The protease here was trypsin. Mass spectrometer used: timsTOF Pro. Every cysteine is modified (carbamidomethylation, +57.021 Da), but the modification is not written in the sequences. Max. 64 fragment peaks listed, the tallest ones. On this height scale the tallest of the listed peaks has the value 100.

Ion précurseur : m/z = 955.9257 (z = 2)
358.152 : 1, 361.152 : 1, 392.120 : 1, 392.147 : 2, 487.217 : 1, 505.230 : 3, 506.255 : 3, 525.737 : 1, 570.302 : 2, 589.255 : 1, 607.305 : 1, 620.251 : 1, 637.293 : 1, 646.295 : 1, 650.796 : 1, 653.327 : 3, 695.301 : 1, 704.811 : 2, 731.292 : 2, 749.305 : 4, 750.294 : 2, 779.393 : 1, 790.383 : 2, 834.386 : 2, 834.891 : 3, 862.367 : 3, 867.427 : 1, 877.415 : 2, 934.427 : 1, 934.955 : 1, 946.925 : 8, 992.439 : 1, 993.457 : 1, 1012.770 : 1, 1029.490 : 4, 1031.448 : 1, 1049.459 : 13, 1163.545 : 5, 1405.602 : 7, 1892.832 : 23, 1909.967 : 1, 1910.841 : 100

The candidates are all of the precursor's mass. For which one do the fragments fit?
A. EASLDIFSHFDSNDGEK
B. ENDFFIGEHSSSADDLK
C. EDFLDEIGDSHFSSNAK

Answer: C

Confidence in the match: 99%
Assignments: y5 (506.255) | y6 (653.327) | y7 (790.383) | y8 (877.415) | y9 (992.439) | y10 (1049.459) | y12²⁺ (646.295) | b3 (392.147) | b4 (505.230) | b5 (620.251) | b6 (749.305) | b7 (862.367) | b12 (1405.602) | y10-H2O (1031.448) | y12-H2O²⁺ (637.293) | y13-NH3²⁺ (695.301) | b4-H2O (487.217) | b6-H2O (731.292) | a7 (834.386) | prec-H2O²⁺ (946.925) | prec (1910.841)